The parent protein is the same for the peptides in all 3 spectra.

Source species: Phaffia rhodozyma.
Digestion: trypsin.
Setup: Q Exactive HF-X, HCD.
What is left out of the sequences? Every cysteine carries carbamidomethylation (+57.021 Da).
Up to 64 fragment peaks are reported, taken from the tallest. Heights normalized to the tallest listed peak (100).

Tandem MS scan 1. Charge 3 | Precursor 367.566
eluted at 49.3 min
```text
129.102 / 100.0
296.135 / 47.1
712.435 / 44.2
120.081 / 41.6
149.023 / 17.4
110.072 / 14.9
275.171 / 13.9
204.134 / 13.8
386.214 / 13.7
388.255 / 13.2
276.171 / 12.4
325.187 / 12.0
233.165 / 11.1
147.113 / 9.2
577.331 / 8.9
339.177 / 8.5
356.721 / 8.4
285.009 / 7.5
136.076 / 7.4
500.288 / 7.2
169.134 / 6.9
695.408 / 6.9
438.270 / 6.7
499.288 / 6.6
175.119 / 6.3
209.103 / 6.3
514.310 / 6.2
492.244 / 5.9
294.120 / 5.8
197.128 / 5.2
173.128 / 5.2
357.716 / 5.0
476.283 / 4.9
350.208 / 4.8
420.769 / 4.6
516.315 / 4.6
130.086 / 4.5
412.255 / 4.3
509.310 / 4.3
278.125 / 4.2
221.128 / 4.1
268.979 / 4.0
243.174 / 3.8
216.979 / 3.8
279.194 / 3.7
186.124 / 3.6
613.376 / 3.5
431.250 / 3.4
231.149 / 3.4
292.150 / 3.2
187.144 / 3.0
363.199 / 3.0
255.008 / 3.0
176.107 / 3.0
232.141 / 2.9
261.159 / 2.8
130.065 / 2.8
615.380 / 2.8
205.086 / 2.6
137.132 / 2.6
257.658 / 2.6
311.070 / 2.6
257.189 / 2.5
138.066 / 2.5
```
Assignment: LFKPVQLAGK [0.99]
Identified fragments:
  147.11 y1
  204.13 y2
  275.17 y3
  388.26 y4
  516.32 y5
  615.38 y6
  712.44 y7
  356.72 y7^2
  420.77 y8^2
  261.16 b2
  129.10 y1-18
  130.09 y1-17
  499.29 y5-17
  695.41 y7-17
  412.26 y8-17^2
  186.12 b3-18^2
  233.17 a2
  325.19 internal-PVQ
  438.27 internal-PVQL
  509.31 internal-PVQLA
  120.08 imm(F)

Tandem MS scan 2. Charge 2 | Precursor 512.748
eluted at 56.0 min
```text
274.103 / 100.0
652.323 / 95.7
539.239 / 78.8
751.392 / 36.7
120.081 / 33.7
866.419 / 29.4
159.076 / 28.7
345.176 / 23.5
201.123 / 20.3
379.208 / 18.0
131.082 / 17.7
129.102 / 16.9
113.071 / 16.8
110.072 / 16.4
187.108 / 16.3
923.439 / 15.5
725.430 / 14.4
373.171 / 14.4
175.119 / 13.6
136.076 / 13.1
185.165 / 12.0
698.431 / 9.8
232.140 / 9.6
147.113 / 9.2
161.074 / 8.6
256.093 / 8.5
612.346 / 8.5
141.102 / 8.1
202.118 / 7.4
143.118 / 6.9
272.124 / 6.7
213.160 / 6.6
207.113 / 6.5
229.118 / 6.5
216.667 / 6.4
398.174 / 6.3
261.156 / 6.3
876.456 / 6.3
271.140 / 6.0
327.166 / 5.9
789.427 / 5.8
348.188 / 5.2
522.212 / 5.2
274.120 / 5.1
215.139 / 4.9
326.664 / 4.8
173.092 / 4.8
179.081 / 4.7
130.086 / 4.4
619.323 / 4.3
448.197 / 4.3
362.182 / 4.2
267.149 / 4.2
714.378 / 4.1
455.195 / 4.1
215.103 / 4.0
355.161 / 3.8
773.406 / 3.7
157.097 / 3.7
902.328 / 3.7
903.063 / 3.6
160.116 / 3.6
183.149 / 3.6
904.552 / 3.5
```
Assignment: TGDVICFGR [0.99]
Identified fragments:
  175.12 y1
  232.14 y2
  379.21 y3
  539.24 y4
  652.32 y5
  326.66 y5^2
  751.39 y6
  866.42 y7
  923.44 y8
  159.08 b2
  274.10 b3
  373.17 b4
  362.18 y3-17
  522.21 y4-17
  256.09 b3-18
  355.16 b4-18
  131.08 a2
  345.18 a4
  185.17 internal-VI-28
  187.11 internal-DV-28
  213.16 internal-VI
  215.10 internal-DV
  272.12 internal-GDV
  274.12 internal-IC
  120.08 imm(F)

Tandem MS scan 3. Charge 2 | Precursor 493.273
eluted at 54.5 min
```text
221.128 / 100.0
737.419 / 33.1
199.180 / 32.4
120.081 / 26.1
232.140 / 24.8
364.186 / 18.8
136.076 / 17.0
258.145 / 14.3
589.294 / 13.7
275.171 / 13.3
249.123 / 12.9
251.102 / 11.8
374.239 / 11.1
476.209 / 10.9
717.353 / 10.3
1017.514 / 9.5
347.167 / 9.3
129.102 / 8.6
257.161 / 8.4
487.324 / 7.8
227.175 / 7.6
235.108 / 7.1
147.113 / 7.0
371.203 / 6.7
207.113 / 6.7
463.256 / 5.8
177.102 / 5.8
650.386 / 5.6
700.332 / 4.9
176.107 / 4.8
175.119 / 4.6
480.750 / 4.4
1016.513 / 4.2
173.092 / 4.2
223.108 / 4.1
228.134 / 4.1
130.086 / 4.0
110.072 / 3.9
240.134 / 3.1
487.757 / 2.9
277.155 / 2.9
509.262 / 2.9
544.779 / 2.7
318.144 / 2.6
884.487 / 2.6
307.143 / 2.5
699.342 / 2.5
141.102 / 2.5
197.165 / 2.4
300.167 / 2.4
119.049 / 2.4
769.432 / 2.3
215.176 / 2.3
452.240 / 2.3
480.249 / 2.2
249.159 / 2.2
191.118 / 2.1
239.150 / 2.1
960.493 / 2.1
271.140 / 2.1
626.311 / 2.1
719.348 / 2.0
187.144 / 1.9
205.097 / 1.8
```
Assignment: TFSYLVQK [0.99]
Identified fragments:
  147.11 y1
  275.17 y2
  374.24 y3
  487.32 y4
  650.39 y5
  737.42 y6
  884.49 y7
  249.12 b2
  129.10 y1-18
  130.09 y1-17
  257.16 y2-18
  258.15 y2-17
  318.14 b3-18
  221.13 a2
  207.11 internal-FS-28
  223.11 internal-SY-28
  228.13 internal-VQ
  235.11 internal-FS
  249.16 internal-YL-28
  251.10 internal-SY
  277.16 internal-YL
  364.19 internal-SYL
  463.26 internal-SYLV
  120.08 imm(F)
  136.08 imm(Y)

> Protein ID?
NADH:flavin oxidoreductase/12-oxophytodienoate reductase (A0A0F7SNM4).

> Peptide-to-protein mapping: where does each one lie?
LFKPVQLAGK (29-38), TFSYLVQK (263-270), TGDVICFGR (359-367).

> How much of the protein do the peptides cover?
The protein has 418 residues and they cover 27 of them (6%).